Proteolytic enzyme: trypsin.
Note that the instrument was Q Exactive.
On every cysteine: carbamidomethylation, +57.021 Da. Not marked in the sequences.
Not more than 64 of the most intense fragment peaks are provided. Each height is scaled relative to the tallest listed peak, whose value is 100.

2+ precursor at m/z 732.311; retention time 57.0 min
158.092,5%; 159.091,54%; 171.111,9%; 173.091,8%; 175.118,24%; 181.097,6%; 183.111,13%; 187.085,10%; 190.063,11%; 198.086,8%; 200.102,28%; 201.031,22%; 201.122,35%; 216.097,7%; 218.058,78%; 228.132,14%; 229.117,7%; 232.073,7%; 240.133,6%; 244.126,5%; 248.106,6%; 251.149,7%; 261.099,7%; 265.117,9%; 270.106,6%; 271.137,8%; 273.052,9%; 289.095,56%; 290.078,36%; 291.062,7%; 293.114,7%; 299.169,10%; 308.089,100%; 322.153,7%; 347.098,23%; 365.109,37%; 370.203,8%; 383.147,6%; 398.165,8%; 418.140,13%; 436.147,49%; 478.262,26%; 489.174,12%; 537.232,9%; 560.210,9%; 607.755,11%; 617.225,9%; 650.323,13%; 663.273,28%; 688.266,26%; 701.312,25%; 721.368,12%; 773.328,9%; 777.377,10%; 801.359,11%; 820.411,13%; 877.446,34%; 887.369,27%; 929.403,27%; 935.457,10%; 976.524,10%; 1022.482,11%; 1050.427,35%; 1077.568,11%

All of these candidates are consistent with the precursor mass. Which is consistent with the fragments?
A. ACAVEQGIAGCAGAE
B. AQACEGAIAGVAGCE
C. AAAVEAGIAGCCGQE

B
In terms of matched b and y ions, the counts are 1 for A, 11 for B and 0 for C.

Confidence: good
What each peak is: 200.102 is b2, 228.132 is AGV internal, 271.137 is b3, 289.095 is AGC internal, 290.078 is y2-H2O, 299.169 is AGVA internal, 308.089 is y2, 347.098 is y3-H2O, 365.109 is y3, 418.140 is y4-H2O, 436.147 is y4, 489.174 is QACE internal, 560.210 is b5, 617.225 is b6, 663.273 is y7, 688.266 is b7, 801.359 is b8, 929.403 is b10